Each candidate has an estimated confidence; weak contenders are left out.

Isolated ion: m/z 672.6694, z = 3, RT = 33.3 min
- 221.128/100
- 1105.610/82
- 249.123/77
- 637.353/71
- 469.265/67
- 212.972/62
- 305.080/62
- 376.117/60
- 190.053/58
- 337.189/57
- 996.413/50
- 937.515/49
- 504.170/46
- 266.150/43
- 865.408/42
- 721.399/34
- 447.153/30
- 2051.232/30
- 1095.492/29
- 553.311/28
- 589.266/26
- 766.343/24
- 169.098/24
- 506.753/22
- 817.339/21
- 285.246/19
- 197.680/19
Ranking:
#1 (ac)-M(ox)DAAGAPAPAPAPPAAPGSGRK | fairly confident
Modifications: acetylation on the N-terminus and oxidation on M1; Monoisotopic mass: 2014.9895 Da; Precursor mass error: -1.5 ppm; Explained intensity: 58%; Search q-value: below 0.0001; Organism: Bos taurus; Measured neutral mass: 2014.986 Da; Order not shown by the fragments: P7-A8, P9-A10, P11-A12, P13-K22
Peak identities:
int AP	169.098
b1	190.053
int PAP	266.150
b2	305.080
int APAP	337.189
b3	376.117
b4	447.153
y10^2	469.265
b5	504.170
y12^2	553.311
y14^2	637.353
y16^2	721.399
y10	937.515
y12	1105.610

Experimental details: The sample was prepared from Bos taurus. Experimental condition: strain: German Holstein; material: kidney cortex and medulla; medium: total mixed ration, 15% crude protein. The peptides come from proteins digested with trypsin. Measured on Q Exactive HF.